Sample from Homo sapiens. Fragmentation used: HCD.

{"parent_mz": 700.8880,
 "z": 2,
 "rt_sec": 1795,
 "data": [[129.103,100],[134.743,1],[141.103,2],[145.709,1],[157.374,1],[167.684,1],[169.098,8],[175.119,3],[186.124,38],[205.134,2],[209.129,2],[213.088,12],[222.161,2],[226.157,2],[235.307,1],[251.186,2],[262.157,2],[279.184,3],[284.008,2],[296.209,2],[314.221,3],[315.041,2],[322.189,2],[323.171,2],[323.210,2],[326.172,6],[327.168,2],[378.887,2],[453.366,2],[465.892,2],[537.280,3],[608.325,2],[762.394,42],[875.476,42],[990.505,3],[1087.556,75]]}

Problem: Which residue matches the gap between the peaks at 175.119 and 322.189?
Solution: Spacing 147.070 -> phenylalanine (F), residue mass 147.068.

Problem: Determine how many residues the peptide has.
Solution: It has 12 residues.

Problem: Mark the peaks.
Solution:
- 175.119: y1
- 322.189: y2
- 537.280: y4
- 762.394: y6
- 875.476: y7
- 990.505: y8
- 1087.556: y9
- 608.325: y10++
- 186.124: b2
- 314.221: b3
- 169.098: b2-NH3
- 296.209: b3-H2O
- 213.088: int PD
- 226.157: int KP
- 326.172: int PDL
- 327.168: int PQT

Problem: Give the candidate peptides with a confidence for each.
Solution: GKKPDLPQTNFR 0.99

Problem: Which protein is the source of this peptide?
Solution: RING-type E3 ubiquitin-protein ligase PPIL2 (PPIL2, Q13356), residues 24 to 35.

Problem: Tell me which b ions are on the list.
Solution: b2 and b3.

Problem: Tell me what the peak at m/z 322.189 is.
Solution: The signal at m/z 322.189 corresponds to y2, namely the last 2 residues (FR), charge 1+.

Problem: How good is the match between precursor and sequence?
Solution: The calculated m/z equals 700.8859; accordingly, the error equals +3.0 ppm.